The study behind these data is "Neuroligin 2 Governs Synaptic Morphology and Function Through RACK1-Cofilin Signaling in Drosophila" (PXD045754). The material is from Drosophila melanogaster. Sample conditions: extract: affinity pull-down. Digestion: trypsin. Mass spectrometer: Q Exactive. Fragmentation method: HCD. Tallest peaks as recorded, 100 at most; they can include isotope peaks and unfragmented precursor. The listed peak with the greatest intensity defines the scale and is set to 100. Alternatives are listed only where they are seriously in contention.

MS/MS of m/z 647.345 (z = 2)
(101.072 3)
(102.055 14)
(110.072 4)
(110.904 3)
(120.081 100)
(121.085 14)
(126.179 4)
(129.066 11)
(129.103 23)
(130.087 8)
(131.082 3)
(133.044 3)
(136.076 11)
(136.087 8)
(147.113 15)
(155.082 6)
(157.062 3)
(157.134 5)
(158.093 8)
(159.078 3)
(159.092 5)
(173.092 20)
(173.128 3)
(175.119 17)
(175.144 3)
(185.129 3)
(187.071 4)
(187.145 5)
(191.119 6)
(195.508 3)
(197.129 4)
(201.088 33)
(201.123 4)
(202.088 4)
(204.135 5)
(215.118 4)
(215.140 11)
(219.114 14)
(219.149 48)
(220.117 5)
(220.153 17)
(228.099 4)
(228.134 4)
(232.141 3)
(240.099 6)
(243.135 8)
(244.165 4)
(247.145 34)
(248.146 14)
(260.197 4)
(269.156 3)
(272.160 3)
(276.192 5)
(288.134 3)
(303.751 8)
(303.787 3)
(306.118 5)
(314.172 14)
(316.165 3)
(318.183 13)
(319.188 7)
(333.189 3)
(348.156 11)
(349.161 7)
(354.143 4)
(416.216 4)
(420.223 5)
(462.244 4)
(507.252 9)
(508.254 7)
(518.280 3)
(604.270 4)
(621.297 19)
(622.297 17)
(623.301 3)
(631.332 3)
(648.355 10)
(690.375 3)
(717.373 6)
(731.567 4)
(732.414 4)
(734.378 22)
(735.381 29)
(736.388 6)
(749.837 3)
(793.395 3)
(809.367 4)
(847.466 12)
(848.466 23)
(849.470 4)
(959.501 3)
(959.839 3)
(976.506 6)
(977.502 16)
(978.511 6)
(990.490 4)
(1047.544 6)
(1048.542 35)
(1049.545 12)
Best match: VFAEIINSSTGR
Est. probability: 0.99
Alternative assignments: n/a
PTMs: none
Elemental formula: C56H92N16O19
Calculated monoisotopic mass: 1292.6725 Da
Backbone bonds with an ion: 10 of 11
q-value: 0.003
Measured neutral mass: 1292.675 Da
Order taken from the database: V1-F2
Annotated peaks: immonium F (120.08), a2 (219.15), b2 (247.15), y7 (734.38), y6 (621.30), y1 (175.12), a2 13C (220.15), AEI internal (314.17), b2 13C (248.15), immonium E (102.06), immonium F 13C (121.09), b3 (318.18), y8 (847.47), FAE internal (348.16), y5 (507.25), y1-NH3 (158.09), y5 13C (508.25), y10 (1047.54), y9 (976.51), y4 (420.22), y6-NH3 (604.27), y3 (333.19), y3-NH3 (316.17), y2 (232.14)